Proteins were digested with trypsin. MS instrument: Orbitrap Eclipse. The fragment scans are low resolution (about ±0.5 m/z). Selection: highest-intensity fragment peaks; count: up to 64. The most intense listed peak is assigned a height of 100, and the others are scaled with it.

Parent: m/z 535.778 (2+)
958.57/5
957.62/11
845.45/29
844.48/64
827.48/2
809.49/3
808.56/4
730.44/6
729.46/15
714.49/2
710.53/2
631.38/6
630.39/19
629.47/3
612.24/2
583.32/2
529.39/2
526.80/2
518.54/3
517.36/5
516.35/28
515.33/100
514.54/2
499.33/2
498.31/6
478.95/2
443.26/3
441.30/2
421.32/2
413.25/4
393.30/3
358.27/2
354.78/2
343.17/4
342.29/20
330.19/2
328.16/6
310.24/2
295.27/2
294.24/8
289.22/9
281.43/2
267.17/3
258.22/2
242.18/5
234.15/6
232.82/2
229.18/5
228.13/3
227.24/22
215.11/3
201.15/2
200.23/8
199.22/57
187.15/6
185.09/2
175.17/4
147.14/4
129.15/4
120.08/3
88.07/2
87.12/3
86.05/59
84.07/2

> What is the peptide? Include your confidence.
#1 LLDVDPENR [99%]

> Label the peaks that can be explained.
175.17 [y1], 199.22 [a2], 227.24 [b2], 258.22 [y4^2+], 289.22 [y2], 342.29 [b3], 441.30 [b4], 498.31 [y4-NH3], 499.33 [y4-NH3 13C], 515.33 [y4], 516.35 [y4 13C], 630.39 [y5], 631.38 [y5 13C], 729.46 [y6], 730.44 [y6 13C], 827.48 [y7-NH3], 844.48 [y7], 845.45 [y7 13C], 957.62 [y8], 958.57 [y8 13C]

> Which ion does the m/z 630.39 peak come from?
m/z 630.39: y5, the last 5 residues (DPENR), charge 1+.